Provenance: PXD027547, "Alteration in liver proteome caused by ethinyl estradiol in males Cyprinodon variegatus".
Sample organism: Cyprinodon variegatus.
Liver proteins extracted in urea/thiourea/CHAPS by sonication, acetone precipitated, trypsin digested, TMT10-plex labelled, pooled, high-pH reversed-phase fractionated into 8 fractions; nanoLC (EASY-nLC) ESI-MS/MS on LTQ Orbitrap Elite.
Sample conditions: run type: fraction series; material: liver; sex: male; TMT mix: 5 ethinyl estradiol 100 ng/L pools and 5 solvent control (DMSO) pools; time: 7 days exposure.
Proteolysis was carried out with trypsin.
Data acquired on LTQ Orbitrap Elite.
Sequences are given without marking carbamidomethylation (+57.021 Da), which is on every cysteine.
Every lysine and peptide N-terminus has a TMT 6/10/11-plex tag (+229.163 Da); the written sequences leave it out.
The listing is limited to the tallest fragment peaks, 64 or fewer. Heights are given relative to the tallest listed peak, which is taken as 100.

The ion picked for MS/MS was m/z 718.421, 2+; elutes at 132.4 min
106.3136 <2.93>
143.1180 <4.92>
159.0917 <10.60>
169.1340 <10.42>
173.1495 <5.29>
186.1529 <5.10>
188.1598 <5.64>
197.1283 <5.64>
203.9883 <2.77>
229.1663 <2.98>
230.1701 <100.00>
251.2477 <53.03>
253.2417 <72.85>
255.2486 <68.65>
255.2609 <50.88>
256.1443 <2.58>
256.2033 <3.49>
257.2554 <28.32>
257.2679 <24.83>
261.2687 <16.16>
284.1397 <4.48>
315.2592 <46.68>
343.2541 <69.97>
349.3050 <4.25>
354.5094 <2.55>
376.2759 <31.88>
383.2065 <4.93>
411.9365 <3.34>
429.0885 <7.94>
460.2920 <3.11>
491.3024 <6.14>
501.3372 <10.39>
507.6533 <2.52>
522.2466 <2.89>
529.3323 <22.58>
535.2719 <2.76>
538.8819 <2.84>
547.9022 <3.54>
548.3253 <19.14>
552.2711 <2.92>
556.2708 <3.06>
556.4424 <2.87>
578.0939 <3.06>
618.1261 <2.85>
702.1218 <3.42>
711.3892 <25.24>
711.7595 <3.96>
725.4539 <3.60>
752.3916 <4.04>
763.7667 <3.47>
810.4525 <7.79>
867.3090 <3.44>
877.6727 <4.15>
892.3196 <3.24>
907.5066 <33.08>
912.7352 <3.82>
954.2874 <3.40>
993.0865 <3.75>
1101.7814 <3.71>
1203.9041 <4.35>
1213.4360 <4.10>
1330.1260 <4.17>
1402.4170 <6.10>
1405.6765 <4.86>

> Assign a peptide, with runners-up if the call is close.
LWPVYGDK
Posterior probability: 99%

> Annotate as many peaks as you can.
230.17	tag ion
343.25	b1
315.26	a1
907.51	y6
376.28	y1
711.39	y4
529.33	b2
548.33	y3
159.09	immonium W
501.34	a2
810.45	y5
491.30	y2
383.21	internal WPV
725.45	b4

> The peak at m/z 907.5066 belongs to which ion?
m/z 907.5066: y6, the last 6 residues (PVYGDK), charge 1+.